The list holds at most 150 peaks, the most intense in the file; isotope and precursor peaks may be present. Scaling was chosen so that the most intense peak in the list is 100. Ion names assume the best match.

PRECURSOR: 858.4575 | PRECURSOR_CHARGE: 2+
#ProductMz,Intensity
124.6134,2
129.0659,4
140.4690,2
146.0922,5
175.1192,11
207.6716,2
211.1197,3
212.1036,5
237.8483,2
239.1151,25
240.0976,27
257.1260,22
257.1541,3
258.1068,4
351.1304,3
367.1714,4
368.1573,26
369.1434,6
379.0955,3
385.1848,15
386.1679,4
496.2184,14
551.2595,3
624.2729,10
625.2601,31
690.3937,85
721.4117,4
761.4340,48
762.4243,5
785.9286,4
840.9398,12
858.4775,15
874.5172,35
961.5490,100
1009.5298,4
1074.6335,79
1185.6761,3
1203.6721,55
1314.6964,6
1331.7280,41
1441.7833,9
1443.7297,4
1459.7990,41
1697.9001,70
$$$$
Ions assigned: 175.1192 y1 | 690.3937 y6 | 761.4340 y7 | 874.5172 y8 | 961.5490 y9 | 1074.6335 y10 | 1203.6721 y11 | 1331.7280 y12 | 1459.7990 y13 | 257.1260 b2 | 385.1848 b3 | 1185.6761 y11-H2O | 1314.6964 y12-NH3 | 1441.7833 y13-H2O | 239.1151 b2-H2O | 240.0976 b2-NH3 | 367.1714 b3-H2O | 368.1573 b3-NH3 | 496.2184 b4-NH3 | 624.2729 b5-H2O | 625.2601 b5-NH3 | 258.1068 int(QE) | 386.1679 int(QQE)
Call: QQQQELSLAPATFVR
Reliability: almost certain, 99%
Alternative assignments: n/a
Formula: C75H122N22O24; Error: +0.1 ppm; Matched intensity: 81%; From protein: Rab GTPase-binding effector protein 1 isoform X1 (LOC113502180, A0A7E5WFD3); Residues: 126-140

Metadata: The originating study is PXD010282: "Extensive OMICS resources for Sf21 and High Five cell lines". Species listed for the study: Spodoptera frugiperda and Trichoplusia ni. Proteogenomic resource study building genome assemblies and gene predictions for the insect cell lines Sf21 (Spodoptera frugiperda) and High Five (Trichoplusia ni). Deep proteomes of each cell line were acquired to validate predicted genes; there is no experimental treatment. Recorded for this sample: strain: High Five; material: cells; extract: tryptic peptides, high pH reversed-phase prefractionated; method: MaxQuant Andromeda peak list, HCD FTMS. Cleaved with trypsin. Processing: isotope clusters collapsed and converted to charge 1; other peaks left as measured.